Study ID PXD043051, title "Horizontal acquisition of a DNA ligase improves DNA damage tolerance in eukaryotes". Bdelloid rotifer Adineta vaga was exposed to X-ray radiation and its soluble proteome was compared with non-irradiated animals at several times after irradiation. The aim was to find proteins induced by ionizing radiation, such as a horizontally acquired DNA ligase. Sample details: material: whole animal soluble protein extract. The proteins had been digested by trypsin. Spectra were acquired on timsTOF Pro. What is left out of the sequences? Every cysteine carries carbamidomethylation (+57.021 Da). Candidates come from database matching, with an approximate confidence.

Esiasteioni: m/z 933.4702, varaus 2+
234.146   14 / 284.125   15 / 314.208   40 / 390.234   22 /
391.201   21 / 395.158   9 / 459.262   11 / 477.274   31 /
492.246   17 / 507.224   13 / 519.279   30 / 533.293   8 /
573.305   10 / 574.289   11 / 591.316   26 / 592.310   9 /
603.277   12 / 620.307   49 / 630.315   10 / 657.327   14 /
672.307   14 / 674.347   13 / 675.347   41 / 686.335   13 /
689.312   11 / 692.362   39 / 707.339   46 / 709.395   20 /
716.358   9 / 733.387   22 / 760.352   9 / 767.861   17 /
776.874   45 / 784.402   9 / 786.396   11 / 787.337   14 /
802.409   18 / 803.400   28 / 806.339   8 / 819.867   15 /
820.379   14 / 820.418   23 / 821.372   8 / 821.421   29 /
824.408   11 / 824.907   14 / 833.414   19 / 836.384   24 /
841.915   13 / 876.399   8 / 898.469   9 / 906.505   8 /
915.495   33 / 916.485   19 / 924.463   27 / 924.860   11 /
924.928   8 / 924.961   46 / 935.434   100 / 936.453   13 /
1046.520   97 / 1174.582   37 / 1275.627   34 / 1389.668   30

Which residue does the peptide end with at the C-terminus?
Lysine, i.e. K.

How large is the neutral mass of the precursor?
1864.926 Da; that is (m/z − 1.00728) times 2.

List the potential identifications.
SIIYNTQLPEGMEGVSK
P(correct): 99%

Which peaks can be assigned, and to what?
234.146,y2
390.234,y4
519.279,y5
707.339,y7
836.384,y8
1046.520,y10
1174.582,y11
1275.627,y12
1389.668,y13
776.874,y14++
833.414,y15++
314.208,b3
477.274,b4
591.316,b5
692.362,b6
820.418,b7
686.335,y13-H2O++
767.861,y14-H2O++
824.408,y15-H2O++
824.907,y15-NH3++
459.262,b4-H2O
573.305,b5-H2O
574.289,b5-NH3
674.347,b6-H2O
802.409,b7-H2O
803.400,b7-NH3
915.495,b8-H2O
916.485,b8-NH3
924.463,prec-H2O++
924.961,prec-NH3++
284.125,internal PEG
391.201,internal IYN
492.246,internal IYNT
507.224,internal YNTQ

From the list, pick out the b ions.
b3, b4, b5, b6 and b7.

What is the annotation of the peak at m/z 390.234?
m/z 390.234 is assigned as y4, that is, the last 4 residues (GVSK), charge 1+.

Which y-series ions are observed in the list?
y2, y4, y5, y7, y8, y10, y11, y12, y13, y14 and y15.

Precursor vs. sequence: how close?
Calculation gives m/z 933.4693, hence an error of +1.0 ppm.